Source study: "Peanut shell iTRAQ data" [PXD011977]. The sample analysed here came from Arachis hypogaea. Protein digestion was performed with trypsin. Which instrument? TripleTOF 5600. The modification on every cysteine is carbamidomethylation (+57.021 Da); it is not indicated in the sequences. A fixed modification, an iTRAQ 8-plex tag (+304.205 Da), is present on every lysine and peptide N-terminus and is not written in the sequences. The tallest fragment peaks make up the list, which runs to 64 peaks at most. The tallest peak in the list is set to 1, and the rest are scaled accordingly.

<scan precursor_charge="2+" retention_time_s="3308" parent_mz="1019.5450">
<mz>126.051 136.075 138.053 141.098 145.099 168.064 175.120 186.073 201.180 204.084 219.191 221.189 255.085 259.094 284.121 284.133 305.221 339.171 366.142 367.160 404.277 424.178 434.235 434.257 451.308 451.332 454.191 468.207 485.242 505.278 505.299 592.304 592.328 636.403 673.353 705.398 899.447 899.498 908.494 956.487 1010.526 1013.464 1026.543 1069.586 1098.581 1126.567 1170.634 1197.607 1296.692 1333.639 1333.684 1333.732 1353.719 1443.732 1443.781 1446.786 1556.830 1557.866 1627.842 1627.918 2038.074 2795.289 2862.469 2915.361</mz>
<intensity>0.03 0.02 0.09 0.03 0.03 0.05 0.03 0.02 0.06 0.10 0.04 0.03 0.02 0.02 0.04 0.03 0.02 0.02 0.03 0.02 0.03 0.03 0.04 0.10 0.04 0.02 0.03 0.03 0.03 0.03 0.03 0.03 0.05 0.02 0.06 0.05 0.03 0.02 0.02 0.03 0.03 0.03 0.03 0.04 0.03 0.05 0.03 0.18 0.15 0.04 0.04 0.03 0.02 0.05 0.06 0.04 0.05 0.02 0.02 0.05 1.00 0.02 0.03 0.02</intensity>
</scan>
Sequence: EASIYTGITLAEYFR
Match probability: 0.99
Also possible: n/a
Calculated mass: 2037.0726 Da
Precursor mass error: +1.4 ppm
Bonds covered: 10 of 14
Protein match: V-type proton ATPase catalytic subunit A (Ahy_A04g021649, A0A445DLJ6)
Precursor neutral mass: 2037.075 Da
Annotated peaks: 136.08 = immonium Y, 175.12 = y1, 434.26 = b1, 485.24 = y3, 505.30 = b2, 592.33 = b3, 705.40 = b4, 899.45 = y7, 1010.53 = precursor-H2O 2+, 1026.54 = b7, 1069.59 = y9, 1170.63 = y10, 1333.68 = y11, 1446.79 = y12